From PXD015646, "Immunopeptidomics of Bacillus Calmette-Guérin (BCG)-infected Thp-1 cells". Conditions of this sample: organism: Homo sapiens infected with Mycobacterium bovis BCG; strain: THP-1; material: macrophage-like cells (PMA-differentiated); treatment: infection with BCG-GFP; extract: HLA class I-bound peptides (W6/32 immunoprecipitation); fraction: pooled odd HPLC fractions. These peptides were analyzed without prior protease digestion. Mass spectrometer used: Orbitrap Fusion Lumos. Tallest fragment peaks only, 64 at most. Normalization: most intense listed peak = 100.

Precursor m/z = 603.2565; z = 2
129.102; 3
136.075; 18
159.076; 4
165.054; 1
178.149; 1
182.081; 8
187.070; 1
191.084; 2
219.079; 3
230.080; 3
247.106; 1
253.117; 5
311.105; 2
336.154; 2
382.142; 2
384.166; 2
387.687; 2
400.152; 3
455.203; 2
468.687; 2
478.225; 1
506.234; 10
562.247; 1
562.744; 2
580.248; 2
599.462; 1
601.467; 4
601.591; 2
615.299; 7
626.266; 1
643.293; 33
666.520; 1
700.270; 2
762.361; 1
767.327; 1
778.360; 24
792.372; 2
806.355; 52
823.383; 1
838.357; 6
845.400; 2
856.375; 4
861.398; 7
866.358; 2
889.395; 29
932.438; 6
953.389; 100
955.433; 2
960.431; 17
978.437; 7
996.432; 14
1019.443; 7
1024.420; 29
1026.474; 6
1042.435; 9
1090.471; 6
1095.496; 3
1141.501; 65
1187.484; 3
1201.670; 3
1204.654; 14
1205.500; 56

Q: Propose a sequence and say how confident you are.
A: DAYRHYM[Oxidation]AY
How sure: 0.99
Other contenders: none in contention

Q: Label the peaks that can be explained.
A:
  953.389 b7
  1205.500 prec
  806.355 b6
  643.293 b5
  889.395 b7-CH4SO
  1024.420 b8
  778.360 a6
  136.075 imm Y
  960.431 b8-CH4SO
  996.432 a8
  506.234 b4
  182.081 y1
  1019.443 y7
  615.299 a5
  1090.471 y8
  1026.474 y8-CH4SO
  253.117 y2
  856.375 y6
  159.076 a2
  400.152 y3
  219.079 internal-M[Oxidation]A
  955.433 y7-CH4SO
  311.105 internal-YM[Oxidation]
  336.154 y3-CH4SO
  792.372 y6-CH4SO
  700.270 y5
  382.142 y3-H2O
  191.084 internal-M[Oxidation]A-CO
  468.687 b7-NH3++
  626.266 b5-NH3
  187.070 b2

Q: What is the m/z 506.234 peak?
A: Peak at m/z 506.234, assigned b4: the first 4 residues (DAYR), charge 1+.

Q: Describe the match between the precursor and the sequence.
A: Calculated m/z: 603.2558; error: +1.1 ppm.

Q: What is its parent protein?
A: Zinc finger protein 318 (ZNF318, Q5VUA4, Homo sapiens), residues 789 to 797.

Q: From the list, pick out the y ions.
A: y1, y2, y3, y5, y6, y7 and y8.